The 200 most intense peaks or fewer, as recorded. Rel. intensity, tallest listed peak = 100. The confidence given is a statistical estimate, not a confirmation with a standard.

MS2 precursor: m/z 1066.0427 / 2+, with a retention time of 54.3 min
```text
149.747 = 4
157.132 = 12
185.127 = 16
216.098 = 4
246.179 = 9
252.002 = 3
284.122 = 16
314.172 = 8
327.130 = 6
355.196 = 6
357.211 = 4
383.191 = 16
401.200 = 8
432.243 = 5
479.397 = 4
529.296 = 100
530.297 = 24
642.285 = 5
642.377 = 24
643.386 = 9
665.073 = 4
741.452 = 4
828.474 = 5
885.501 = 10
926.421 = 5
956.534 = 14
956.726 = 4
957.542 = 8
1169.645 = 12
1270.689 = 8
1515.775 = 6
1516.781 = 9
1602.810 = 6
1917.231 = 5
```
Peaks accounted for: 246.179 is y2 +VK, 432.243 is y4 +GE, 529.296 is y5 +P, 642.377 is y6 +L, 741.452 is y7 +V, 828.474 is y8 +S, 885.501 is y9 +G, 956.534 is y10 +A, 1169.645 is y13 +GGV, 1270.689 is y14 +T, 1515.775 is y17 +GST, 185.127 is b2 +AI, 314.172 is b3 +E, 1602.810 is b18, 357.211 is y3-H2O, 157.132 is a2, 216.098 is int TN, 284.122 is int PGE, 383.191 is int PGEV, 530.297 is y5 isotope, 643.386 is y6 isotope, 957.542 is y10 isotope, 1516.781 is y17 isotope
Interpretation: AIETNSGSTTGGVAGSVLPGEVK, secure
Modifications: none
Molecular formula: C89H151N25O35
Share of listed intensity explained: 86%
Organism: Nitrospira moscoviensis
Neutral mass: 2130.071 Da

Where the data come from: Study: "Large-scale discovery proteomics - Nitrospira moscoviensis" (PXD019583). Sample source (organism): Nitrospira moscoviensis. Recorded for this sample: run type: fraction series; strain: M-1; genome: NZ_CP011801.1; material: cells; medium: NOB mineral salts medium with nitrite; setting: membrane bioreactor, steady state; extract: soluble protein fraction, high pH reversed-phase fractionated; fraction: high pH fraction 3. Enzyme: trypsin. What were the spectra measured on? Q Exactive.